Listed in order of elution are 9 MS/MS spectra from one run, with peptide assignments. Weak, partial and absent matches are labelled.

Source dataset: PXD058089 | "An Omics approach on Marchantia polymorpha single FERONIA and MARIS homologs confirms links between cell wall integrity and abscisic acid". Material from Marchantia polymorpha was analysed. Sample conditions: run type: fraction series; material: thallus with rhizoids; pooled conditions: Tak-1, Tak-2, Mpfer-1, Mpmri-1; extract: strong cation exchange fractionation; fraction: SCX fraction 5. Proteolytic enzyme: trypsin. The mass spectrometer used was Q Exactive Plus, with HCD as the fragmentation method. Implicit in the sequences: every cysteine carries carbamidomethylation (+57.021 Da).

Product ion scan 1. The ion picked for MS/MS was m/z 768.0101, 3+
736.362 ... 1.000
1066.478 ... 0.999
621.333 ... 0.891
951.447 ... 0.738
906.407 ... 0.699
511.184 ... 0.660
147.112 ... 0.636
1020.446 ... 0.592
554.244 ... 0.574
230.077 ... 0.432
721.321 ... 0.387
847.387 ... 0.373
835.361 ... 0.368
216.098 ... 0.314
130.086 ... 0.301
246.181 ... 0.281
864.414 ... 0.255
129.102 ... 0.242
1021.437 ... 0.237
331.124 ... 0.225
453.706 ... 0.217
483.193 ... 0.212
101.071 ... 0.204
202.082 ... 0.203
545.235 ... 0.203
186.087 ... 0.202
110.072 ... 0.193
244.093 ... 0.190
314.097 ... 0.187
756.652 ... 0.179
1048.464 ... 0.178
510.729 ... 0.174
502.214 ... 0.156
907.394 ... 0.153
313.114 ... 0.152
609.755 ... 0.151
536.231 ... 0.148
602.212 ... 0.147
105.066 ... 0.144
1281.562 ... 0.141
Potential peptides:
1. DNSGHPINANSQDSQDGGNFVK via the M+1 peak (prob. 0.99)
Molecular formula: C93H141N31O38
Order not shown by the fragments: D1-N2, S3-H5, G17-F20
Ion assignments: 147.112 y1; 246.181 y2; 621.333 y6; 736.362 y7; 864.414 y8; 951.447 y9; 1066.478 y10; 1281.562 y12; 847.387 y16^2; 230.077 b2; 511.184 b5; 721.321 b7; 835.361 b8; 906.407 b9; 453.706 b9^2; 1020.446 b10; 510.729 b10^2; 554.244 b11^2; 129.102 y1-H2O; 130.086 y1-NH3; 1048.464 y10-H2O; 502.214 b10-NH3^2; 545.235 b11-H2O^2; 609.755 b12-NH3^2; 202.082 a2; 483.193 a5; 186.087 internal NA; 216.098 internal SQ; 244.093 internal QD; 313.114 internal SQD-H2O; 331.124 internal SQD; 101.071 imm(Q); 110.072 imm(H)

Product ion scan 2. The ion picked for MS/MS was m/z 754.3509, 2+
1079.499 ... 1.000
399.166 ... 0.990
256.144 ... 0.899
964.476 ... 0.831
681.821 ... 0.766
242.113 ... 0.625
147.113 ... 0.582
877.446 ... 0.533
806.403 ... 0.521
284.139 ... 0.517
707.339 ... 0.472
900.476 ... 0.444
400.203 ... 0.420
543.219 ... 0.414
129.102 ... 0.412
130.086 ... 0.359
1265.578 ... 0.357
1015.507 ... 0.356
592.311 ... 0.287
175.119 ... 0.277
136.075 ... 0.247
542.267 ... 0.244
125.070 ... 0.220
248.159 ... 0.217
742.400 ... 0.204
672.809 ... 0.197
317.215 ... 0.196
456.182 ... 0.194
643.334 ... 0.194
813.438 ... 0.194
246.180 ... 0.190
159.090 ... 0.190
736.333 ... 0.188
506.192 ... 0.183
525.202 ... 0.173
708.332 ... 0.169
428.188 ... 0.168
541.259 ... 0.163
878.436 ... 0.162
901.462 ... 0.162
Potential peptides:
1. SGPWDSAVDQM[Oxidation]AVK via the M+1 peak (prob. 0.99)
Molecular formula: C64H99N17O23S
Order not shown by the fragments: S1-G2, Q10-M11
Ion assignments: 147.113 y1; 246.180 y2; 317.215 y3; 592.311 y5; 707.339 y6; 806.403 y7; 877.446 y8; 964.476 y9; 1079.499 y10; 1265.578 y11; 681.821 y12^2; 242.113 b3; 428.188 b4; 543.219 b5; 129.102 y1-H2O; 130.086 y1-NH3; 900.476 y9-CH4SO; 1015.507 y10-CH4SO; 672.809 y12-H2O^2; 525.202 b5-H2O; 256.144 internal PW-CO; 284.139 internal PW; 399.166 internal PWD; 159.090 imm(W)

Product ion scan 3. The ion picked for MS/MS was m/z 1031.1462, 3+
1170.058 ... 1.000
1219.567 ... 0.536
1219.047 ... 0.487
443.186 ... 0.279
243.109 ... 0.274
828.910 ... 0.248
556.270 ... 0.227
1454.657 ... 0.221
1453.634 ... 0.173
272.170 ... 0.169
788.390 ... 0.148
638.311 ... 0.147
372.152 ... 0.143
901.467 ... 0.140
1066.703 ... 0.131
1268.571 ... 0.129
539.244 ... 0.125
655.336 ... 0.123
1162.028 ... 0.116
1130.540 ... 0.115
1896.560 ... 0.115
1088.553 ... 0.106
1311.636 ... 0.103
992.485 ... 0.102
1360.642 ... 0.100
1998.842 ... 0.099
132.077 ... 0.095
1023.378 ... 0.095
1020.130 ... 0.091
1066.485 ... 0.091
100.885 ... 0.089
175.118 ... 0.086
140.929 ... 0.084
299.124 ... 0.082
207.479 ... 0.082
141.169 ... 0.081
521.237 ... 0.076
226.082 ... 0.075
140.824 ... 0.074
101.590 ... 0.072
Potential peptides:
1. NQEALVPEEGS[Phospho]KGKDAEVNDIAQTSEPR (prob. 0.70)
2. none of these (prob. 0.30)
Ion assignments: 175.118 y1; 272.170 y2; 788.390 y7; 901.467 y8; 1130.540 y10; 1219.047 y22^2; 1268.571 y23^2; 1360.642 y25^2; 243.109 b2; 372.152 b3; 443.186 b4; 556.270 b5; 655.336 b6; 992.485 y19-H3PO4^2; 1170.058 y22-H3PO4^2; 1219.567 y23-H3PO4^2; 1311.636 y25-H3PO4^2; 226.082 b2-NH3; 539.244 b5-NH3; 638.311 b6-NH3

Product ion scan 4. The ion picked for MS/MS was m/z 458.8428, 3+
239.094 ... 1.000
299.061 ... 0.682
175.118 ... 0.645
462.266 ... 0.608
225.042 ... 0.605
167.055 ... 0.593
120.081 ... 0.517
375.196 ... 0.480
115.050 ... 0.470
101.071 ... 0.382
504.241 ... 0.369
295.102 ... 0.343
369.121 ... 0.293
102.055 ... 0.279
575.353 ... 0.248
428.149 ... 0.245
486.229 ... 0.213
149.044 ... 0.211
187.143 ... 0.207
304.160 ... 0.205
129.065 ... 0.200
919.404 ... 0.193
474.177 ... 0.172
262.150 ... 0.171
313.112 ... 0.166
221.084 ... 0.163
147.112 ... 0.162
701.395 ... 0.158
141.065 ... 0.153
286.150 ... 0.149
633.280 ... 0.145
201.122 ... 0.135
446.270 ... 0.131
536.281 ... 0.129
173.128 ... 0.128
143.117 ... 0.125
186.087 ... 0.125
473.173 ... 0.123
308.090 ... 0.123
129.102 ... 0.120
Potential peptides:
1. GGADQFIEEAER, carrying an iron(III) ion in place of three protons (+52.911 Da) at an undetermined site (prob. 0.90)
Ion assignments: 175.118 y1; 304.160 y2; 375.196 y3; 504.241 y4; 115.050 b2; 186.087 b3; 286.150 y2-H2O; 486.229 y4-H2O; 101.071 imm(Q); 102.055 imm(E); 120.081 imm(F)

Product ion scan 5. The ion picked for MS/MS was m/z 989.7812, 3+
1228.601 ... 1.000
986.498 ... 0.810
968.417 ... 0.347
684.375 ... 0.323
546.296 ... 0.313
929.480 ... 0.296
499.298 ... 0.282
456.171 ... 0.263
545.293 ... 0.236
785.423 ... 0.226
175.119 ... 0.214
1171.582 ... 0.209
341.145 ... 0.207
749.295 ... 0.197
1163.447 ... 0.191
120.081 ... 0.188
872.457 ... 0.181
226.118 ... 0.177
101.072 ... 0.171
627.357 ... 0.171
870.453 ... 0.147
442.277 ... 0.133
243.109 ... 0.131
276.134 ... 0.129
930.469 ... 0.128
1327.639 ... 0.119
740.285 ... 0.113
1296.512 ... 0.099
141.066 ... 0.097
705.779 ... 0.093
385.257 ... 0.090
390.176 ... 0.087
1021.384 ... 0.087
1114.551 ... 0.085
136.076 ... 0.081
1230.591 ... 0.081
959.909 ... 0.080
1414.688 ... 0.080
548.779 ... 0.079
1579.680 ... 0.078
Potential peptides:
1. AAPQDDSGGGSGYFQNSVGGQGGSTGGAGGPLR via the M+1 peak (prob. 0.90)
Molecular formula: C121H184N40O48
Order not shown by the fragments: A1-Y13, F14-N16, S17-V18, G27-A28, P31-L32
Ion assignments: 175.119 y1; 385.257 y3; 442.277 y4; 499.298 y5; 627.357 y7; 684.375 y8; 785.423 y9; 872.457 y10; 929.480 y11; 986.498 y12; 1114.551 y13; 1171.582 y14; 1228.601 y15; 1414.688 y17; 1163.447 b13; 548.779 y13-H2O^2; 226.118 internal PQ; 243.109 internal QN; 276.134 internal FQ; 341.145 internal PQD; 390.176 internal FQN; 456.171 internal PQDD; 101.072 imm(Q); 120.081 imm(F); 136.076 imm(Y)

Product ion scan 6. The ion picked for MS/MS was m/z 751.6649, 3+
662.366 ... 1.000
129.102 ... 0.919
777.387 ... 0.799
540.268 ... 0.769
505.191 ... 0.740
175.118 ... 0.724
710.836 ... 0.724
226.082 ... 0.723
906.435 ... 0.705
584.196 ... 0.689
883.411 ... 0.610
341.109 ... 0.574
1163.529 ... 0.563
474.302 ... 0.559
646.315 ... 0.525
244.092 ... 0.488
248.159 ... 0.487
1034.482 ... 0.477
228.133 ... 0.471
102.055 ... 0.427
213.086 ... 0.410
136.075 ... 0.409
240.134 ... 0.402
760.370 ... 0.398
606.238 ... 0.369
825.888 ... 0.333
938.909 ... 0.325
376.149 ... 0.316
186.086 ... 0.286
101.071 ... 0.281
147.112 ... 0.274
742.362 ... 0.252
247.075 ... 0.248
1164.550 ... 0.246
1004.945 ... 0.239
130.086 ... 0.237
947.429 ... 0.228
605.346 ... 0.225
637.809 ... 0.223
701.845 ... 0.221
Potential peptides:
1. ENDQDMVEKEQEDGMSVIR via the M+1 peak (prob. 0.99)
Molecular formula: C89H146N26O38S2
Order not shown by the fragments: E1-N2, S16-I18
Ion assignments: 175.118 y1; 474.302 y4; 605.346 y5; 662.366 y6; 777.387 y7; 906.435 y8; 1034.482 y9; 1163.529 y10; 646.315 y11^2; 710.836 y12^2; 760.370 y13^2; 825.888 y14^2; 883.411 y15^2; 947.429 y16^2; 1004.945 y17^2; 244.092 b2; 637.809 y11-NH3^2; 938.909 y16-NH3^2; 226.082 b2-H2O; 341.109 b3-H2O; 584.196 b5-H2O; 102.055 a1; 247.075 internal DM; 101.071 imm(Q)

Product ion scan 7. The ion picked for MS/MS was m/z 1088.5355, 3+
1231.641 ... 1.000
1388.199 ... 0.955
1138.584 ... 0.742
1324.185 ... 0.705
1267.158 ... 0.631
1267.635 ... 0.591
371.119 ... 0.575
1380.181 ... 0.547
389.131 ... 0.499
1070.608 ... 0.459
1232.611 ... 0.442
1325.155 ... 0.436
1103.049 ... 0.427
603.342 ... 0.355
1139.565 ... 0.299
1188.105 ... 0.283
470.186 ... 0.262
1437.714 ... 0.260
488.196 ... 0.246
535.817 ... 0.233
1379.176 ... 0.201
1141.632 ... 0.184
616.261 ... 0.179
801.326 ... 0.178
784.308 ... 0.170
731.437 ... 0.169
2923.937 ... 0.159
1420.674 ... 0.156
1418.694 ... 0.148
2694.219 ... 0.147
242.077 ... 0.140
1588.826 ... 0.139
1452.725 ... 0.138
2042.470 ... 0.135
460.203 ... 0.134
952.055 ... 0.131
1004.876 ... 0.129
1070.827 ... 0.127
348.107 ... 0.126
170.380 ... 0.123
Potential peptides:
1. DGSEVQNASVASSAELESSSSVAPELKPSGSKK via the M+1 peak (prob. 0.90)
Molecular formula: C134H224N38O56
Order not shown by the fragments: D1-E4, S12-E17, S18-A23, P24-L26, S29-K33
Ion assignments: 603.342 y6; 731.437 y7; 1070.608 y10; 535.817 y10^2; 1588.826 y16; 1103.049 y22^2; 1138.584 y23^2; 1188.105 y24^2; 1231.641 y25^2; 1267.158 y26^2; 1324.185 y27^2; 1388.199 y28^2; 1437.714 y29^2; 389.131 b4; 488.196 b5; 616.261 b6; 801.326 b8; 1379.176 b28^2; 242.077 b3-H2O; 371.119 b4-H2O; 470.186 b5-H2O; 784.308 b8-NH3; 460.203 a5

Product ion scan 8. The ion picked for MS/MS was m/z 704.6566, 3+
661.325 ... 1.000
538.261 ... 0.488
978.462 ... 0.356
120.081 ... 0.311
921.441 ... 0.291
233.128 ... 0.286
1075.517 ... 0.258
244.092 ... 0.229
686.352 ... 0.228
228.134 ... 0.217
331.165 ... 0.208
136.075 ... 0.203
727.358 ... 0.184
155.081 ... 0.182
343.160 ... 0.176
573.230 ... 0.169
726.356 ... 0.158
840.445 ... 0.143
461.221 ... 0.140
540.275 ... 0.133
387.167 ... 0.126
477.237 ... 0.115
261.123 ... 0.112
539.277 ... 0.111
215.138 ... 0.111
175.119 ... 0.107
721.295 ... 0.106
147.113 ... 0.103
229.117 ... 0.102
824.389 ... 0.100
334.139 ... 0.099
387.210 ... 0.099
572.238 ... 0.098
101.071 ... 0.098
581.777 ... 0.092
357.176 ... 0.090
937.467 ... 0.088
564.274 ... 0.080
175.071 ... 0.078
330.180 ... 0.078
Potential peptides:
1. QQFADMLDSPGPYPSSSQR via the M+1 peak (prob. 0.99)
Molecular formula: C90H135N25O32S
Order not shown by the fragments: Q1-M6, L7-D8, S16-Q18
Ion assignments: 175.119 y1; 477.237 y4; 564.274 y5; 661.325 y6; 331.165 y6^2; 824.389 y7; 921.441 y8; 461.221 y8^2; 978.462 y9; 1075.517 y10; 538.261 y10^2; 581.777 y11^2; 721.295 b6; 387.167 b3-NH3; 573.230 b5-NH3; 101.071 a1; 155.081 internal PG; 175.071 internal SS; 229.117 internal LD; 233.128 internal PY-CO; 261.123 internal PY; 334.139 internal FAD; 120.081 imm(F); 136.075 imm(Y)

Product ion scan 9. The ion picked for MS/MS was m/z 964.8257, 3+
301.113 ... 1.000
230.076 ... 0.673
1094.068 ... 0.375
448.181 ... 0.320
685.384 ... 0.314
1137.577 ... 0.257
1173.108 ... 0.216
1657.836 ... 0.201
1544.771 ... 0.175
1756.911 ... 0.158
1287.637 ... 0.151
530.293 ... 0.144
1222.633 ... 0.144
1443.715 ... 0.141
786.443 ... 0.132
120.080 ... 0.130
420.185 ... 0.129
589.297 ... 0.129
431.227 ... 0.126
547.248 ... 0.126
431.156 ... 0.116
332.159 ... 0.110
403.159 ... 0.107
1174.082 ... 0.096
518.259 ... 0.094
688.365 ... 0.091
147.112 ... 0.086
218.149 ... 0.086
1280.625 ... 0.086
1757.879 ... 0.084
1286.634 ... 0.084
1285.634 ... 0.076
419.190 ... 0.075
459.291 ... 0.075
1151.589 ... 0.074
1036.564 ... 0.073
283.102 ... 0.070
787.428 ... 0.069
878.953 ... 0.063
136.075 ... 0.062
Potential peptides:
1. DNAFVASPYAVVITYEDHLTPELQAK via the M+1 peak (prob. 0.99)
Molecular formula: C132H199N31O42
Order not shown by the fragments: D1-N2, P8-V11, H18-L19, P21-E22, L23-Q24
Ion assignments: 147.112 y1; 218.149 y2; 459.291 y4; 685.384 y6; 786.443 y7; 1036.564 y9; 1151.589 y10; 1280.625 y11; 1443.715 y12; 1544.771 y13; 1657.836 y14; 1756.911 y15; 878.953 y15^2; 1094.068 y19^2; 1137.577 y20^2; 1173.108 y21^2; 1222.633 y22^2; 230.076 b2; 301.113 b3; 448.181 b4; 547.248 b5; 1287.637 y23-NH3^2; 283.102 b3-H2O; 431.156 b4-NH3; 420.185 a4; 332.159 internal PYA; 419.190 internal ASPY; 431.227 internal PYAV; 530.293 internal PYAVV; 120.080 imm(F); 136.075 imm(Y)